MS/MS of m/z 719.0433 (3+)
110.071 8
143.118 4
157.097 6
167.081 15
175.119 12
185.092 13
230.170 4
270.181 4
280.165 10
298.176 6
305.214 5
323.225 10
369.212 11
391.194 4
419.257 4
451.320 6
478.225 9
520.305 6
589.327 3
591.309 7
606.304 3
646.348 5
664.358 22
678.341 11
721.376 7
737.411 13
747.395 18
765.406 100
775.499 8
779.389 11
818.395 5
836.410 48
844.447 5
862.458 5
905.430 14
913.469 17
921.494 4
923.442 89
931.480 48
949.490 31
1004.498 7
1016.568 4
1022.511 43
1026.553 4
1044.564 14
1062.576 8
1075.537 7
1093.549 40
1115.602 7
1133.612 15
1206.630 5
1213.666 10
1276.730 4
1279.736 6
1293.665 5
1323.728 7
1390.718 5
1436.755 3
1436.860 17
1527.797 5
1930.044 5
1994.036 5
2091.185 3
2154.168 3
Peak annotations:
175.119,y1 +R
391.194,y3 +SE
478.225,y4 +S
591.309,y5 +L
678.341,y6 +S
779.389,y7 +T
836.410,y8 +G
923.442,y9 +S
1022.511,y10 +V
1093.549,y11 +A
1206.630,y12 +I
1293.665,y13 +S
1390.718,y14 +P
419.257,b1 +[+304.2071]-N
520.305,b2 +T
664.358,b4 +SG
765.406,b5 +T
862.458,b6 +P
949.490,b7 +S
1062.576,b8 +I
1133.612,b9 +A
818.395,y8-H2O
905.430,y9-H2O
1004.498,y10-H2O
1075.537,y11-H2O
589.327,b3-H2O
646.348,b4-H2O
747.395,b5-H2O
844.447,b6-H2O
931.480,b7-H2O
1044.564,b8-H2O
1115.602,b9-H2O
737.411,a5
921.494,a7
157.097,int. PS-CO
167.081,int. PS-H2O
185.092,int. PS
280.165,int. PSI-H2O
298.176,int. PSI
369.212,int. PSIA
305.214,whole tag
Ranking:
- [+304.2071]-NTSGTPSIAVSGTSLSSER (prob. 99%)
Elemental formula: C82[13C]7H152N24[15N]2O35
Explained intensity: 82%
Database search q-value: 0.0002
Protein: Synaptotagmin-like protein 5 (Sytl5, Q812E4)
Position in protein: 304-322
Species: Rattus norvegicus

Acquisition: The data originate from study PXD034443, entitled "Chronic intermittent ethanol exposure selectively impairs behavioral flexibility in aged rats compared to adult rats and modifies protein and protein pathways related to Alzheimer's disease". Taxonomy: Rattus norvegicus. Experimental condition: material: hippocampus; time: aged (70 weeks old at start); tmt mix: ethanol gavage and water gavage rats; fraction: 21. The sample was digested using trypsin. MS instrument: Q Exactive HF.